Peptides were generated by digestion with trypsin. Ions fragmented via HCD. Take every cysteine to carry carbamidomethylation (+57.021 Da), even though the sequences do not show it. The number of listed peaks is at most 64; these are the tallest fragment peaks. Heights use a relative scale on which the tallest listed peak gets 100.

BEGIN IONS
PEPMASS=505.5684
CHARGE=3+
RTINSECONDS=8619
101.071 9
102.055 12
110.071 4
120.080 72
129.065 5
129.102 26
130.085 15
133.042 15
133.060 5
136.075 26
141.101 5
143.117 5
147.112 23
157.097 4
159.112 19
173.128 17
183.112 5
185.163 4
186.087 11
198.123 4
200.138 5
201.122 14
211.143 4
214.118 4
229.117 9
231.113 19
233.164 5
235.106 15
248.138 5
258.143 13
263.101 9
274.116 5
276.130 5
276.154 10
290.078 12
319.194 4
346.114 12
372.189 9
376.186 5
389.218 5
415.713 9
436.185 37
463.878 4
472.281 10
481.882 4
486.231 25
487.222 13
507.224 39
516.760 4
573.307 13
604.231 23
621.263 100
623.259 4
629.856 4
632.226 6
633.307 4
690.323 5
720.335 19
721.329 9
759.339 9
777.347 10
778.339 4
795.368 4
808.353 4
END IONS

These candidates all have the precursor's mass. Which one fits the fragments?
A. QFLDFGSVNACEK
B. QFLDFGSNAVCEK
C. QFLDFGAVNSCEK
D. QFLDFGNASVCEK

A, which is QFLDFGSVNACEK.

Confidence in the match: confident
Explained peaks: [(101.071, "a1"), (102.055, "immonium E"), (120.080, "immonium F"), (129.102, "y1-H2O"), (130.085, "y1-NH3"), (133.042, "immonium C(cam)"), (147.112, "y1"), (186.087, "NA internal"), (201.122, "LD-CO internal"), (214.118, "VN internal"), (229.117, "LD internal"), (235.106, "DF-CO internal"), (248.138, "a2"), (258.143, "y2-H2O"), (263.101, "DF internal"), (276.130, "b2"), (276.154, "y2"), (290.078, "CE internal"), (346.114, "NAC internal"), (372.189, "b3-NH3"), (376.186, "FLD internal"), (389.218, "b3"), (436.185, "y3"), (486.231, "b4-H2O"), (487.222, "b4-NH3"), (507.224, "y4"), (604.231, "y5-NH3"), (621.263, "y5"), (633.307, "b5-H2O"), (690.323, "b6-H2O"), (720.335, "y6"), (777.347, "b7-H2O"), (778.339, "b7-NH3"), (795.368, "b7")]